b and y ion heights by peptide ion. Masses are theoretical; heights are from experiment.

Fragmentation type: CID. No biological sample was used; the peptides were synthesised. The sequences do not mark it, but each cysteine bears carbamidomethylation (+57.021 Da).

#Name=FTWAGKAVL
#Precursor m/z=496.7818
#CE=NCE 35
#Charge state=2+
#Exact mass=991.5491
215.655:1 [y4^2];
231.170:59 [y2];
244.166:1 [y5^2];
249.123:353 [b2];
302.207:21 [y3];
346.182:4 [b6^2];
372.724:445 [y7^2];
381.700:22 [b7^2];
423.248:38 [y8^2];
430.302:31 [y4];
431.235:422 [b8^2];
435.203:125 [b3];
487.324:999 [y5];
506.240:129 [b4];
558.361:342 [y6];
563.261:26 [b5];
691.356:64 [b6];
744.440:929 [y7];
762.393:163 [b7];
845.488:24 [y8];
861.462:859 [b8]

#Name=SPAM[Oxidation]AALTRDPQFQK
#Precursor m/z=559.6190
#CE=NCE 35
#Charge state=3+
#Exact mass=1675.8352
185.092:48 [b2];
256.129:71 [b3];
275.171:11 [y2];
275.653:11 [y4^2];
324.179:10 [y5^2];
403.165:58 [b4];
422.240:28 [y3];
458.239:41 [b9^2];
459.743:26 [y7^2];
474.202:75 [b5];
510.267:79 [y8^2];
515.753:519 [b10^2];
545.239:34 [b6];
550.298:106 [y4];
564.279:10 [b11^2];
566.809:81 [y9^2];
602.328:282 [y10^2];
628.309:140 [b12^2];
637.846:605 [y11^2];
647.351:473 [y5];
658.323:27 [b7];
701.843:43 [b13^2];
711.364:598 [y12^2];
746.882:999 [y13^2];
759.371:11 [b8];
762.378:25 [y6];
765.872:100 [b14^2];
795.409:56 [y14^2];
915.472:15 [b9];
918.479:3 [y7];
1019.527:3 [y8];
1030.499:10 [b10];
1127.551:1 [b11];
1255.610:2 [b12];
1274.685:2 [y11];
1402.678:3 [b13]

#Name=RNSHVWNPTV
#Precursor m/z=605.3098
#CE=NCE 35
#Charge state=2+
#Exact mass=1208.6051
219.134:44 [y2];
271.151:8 [b2];
316.187:535 [y3];
358.183:14 [b3];
390.699:15 [b6^2];
430.230:180 [y4];
447.720:323 [b7^2];
470.238:7 [y8^2];
495.242:95 [b4];
496.246:252 [b8^2];
527.259:12 [y9^2];
546.770:536 [b9^2];
594.311:346 [b5];
616.309:49 [y5];
715.377:42 [y6];
780.390:436 [b6];
852.436:10 [y7];
894.433:999 [b7];
939.468:13 [y8];
991.486:5 [b8];
1092.533:1 [b9]

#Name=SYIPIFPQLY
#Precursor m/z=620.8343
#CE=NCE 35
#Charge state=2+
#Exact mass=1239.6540
182.081:72 [y1];
251.103:107 [b2];
295.165:65 [y2];
364.187:232 [b3];
423.224:25 [y3];
461.239:71 [b4];
520.277:999 [y4];
574.324:268 [b5];
667.345:353 [y5];
721.392:920 [b6];
818.445:14 [b7];
877.482:531 [y7];
946.503:71 [b8];
990.566:4 [y8];
1059.587:224 [b9]

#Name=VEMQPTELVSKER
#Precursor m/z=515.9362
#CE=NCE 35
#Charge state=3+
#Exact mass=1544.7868
175.119:7 [y1];
229.118:145 [b2];
260.148:23 [y4^2];
304.162:5 [y2];
309.682:2 [y5^2];
360.159:22 [b3];
366.224:6 [y6^2];
430.745:5 [y7^2];
432.257:2 [y3];
481.269:10 [y8^2];
488.217:71 [b4];
519.289:4 [y4];
529.796:200 [y9^2];
585.270:60 [b5];
593.825:135 [y10^2];
618.357:6 [y5];
621.824:2 [b11^2];
659.345:999 [y11^2];
686.318:8 [b6];
686.345:8 [b12^2];
723.867:173 [y12^2];
731.441:6 [y6];
815.360:6 [b7];
860.484:2 [y7];
928.444:3 [b8];
961.531:2 [y8];
1027.513:1 [b9];
1058.584:8 [y9];
1186.643:1 [y10]